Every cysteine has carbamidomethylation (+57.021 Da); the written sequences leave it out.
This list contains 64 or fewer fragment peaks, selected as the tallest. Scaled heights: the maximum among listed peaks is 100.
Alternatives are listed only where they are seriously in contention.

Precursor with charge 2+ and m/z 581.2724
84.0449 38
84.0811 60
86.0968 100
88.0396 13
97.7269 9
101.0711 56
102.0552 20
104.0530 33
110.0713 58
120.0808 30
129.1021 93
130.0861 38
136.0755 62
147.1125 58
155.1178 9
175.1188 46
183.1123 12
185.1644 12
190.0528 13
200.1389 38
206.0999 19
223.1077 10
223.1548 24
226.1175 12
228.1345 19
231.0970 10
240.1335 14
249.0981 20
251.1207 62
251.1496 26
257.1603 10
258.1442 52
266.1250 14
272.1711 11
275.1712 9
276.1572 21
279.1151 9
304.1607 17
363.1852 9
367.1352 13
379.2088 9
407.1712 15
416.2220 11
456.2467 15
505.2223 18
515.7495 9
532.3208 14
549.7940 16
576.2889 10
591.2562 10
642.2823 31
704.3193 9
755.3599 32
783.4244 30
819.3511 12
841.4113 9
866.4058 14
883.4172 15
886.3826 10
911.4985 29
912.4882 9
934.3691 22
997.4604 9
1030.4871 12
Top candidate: MFQLHNDEK
Reliability: 0.99
Modified residues: none
Calculated mass: 1160.5284 Da
Matched intensity: 59%
Bonds covered: 7 of 8
From protein: Acyl-coenzyme A thioesterase 9, mitochondrial (Acot9, Q9R0X4)
Location: 184-192
Order not fixed by the main ion series: N6-D7
Labelled peaks: 84.0449 (imm. E-H2O); 84.0811 (imm. K-NH3); 86.0968 (imm. L/I); 88.0396 (imm. D); 101.0711 (imm. Q); 102.0552 (imm. E); 104.0530 (imm. M); 110.0713 (imm. H); 120.0808 (imm. F); 129.1021 (y1-H2O); 130.0861 (y1-NH3); 147.1125 (y1); 251.1207 (a2); 258.1442 (y2-H2O); 276.1572 (y2); 279.1151 (b2); 367.1352 (int HND); 379.2088 (int QLH); 407.1712 (b3); 505.2223 (y4); 515.7495 (y8 2+); 642.2823 (y5); 755.3599 (y6); 866.4058 (y7-NH3); 883.4172 (y7); 886.3826 (b7); 1030.4871 (y8)

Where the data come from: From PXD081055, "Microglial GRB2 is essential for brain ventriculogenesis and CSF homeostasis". The sample was taken from Mus musculus. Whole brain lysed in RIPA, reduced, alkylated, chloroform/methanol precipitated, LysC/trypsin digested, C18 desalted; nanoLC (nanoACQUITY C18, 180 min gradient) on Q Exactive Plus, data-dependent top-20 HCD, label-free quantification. Sample details: material: whole brain; genotype: microglia-specific Grb2 knockout (Cx3cr1-Cre Grb2 fl/fl); health: hydrocephalus. The peptides result from digestion with trypsin. Fragment spectra were generated by HCD and measured on Q Exactive Plus.